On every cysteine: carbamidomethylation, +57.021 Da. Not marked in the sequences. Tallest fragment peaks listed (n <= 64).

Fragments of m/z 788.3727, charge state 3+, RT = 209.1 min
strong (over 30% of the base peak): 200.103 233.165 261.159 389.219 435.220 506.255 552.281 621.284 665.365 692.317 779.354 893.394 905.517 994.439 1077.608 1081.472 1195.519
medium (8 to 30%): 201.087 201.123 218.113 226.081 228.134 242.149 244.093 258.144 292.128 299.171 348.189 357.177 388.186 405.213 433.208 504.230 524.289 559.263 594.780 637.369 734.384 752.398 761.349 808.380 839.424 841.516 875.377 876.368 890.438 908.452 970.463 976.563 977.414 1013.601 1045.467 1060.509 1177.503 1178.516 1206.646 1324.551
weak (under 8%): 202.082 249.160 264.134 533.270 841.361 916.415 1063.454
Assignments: 348.189 = y3 +SNK, 435.220 = y4 +S, 218.113 = y4(2+), 506.255 = y5 +A, 621.284 = y6 +D, 692.317 = y7 +A, 779.354 = y8 +S, 893.394 = y9 +N, 994.439 = y10 +T, 1081.472 = y11 +S, 1195.519 = y12 +N, 1324.551 = y13 +E, 261.159 = b2 +FL, 389.219 = b3 +Q, 552.281 = b4 +Y, 665.365 = b5 +I, 752.398 = b6 +S, 839.424 = b7 +S, 761.349 = y8-H2O, 875.377 = y9-H2O, 876.368 = y9-NH3, 977.414 = y10-NH3, 1063.454 = y11-H2O, 1177.503 = y12-H2O, 841.361 = y17-NH3(2+), 734.384 = b6-H2O, 908.452 = b8-H2O, 233.165 = a2, 524.289 = a4, 637.369 = a5, 201.123 = IS internal, 202.082 = NS internal, 226.081 = EN-H2O internal, 242.149 = LQ internal, 244.093 = EN internal, 264.134 = QY-CO internal, 292.128 = QY internal, 357.177 = LEN internal, 405.213 = LQY internal
Likeliest peptide: FLQYISSSLENSTNSADASSNK
Reliability: very high
Competing matches: none in contention
PTMs: none | Theoretical neutral mass: 2362.0925 Da | From protein: Ran-binding protein 3 (RANBP3, Q9H6Z4) | Position in protein: 299-320 | Organism: Homo sapiens | Order not fixed by the main ion series: F1-L2, S8-L9, S20-K22

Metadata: Origin (species): Homo sapiens. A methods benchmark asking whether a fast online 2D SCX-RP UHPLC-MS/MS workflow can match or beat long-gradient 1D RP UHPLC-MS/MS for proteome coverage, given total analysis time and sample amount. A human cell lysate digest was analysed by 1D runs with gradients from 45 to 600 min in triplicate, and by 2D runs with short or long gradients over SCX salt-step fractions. The sample: material: cell lysate tryptic digest; method: 1D RP UHPLC-MS/MS, 480 min gradient. Fragmentation by HCD.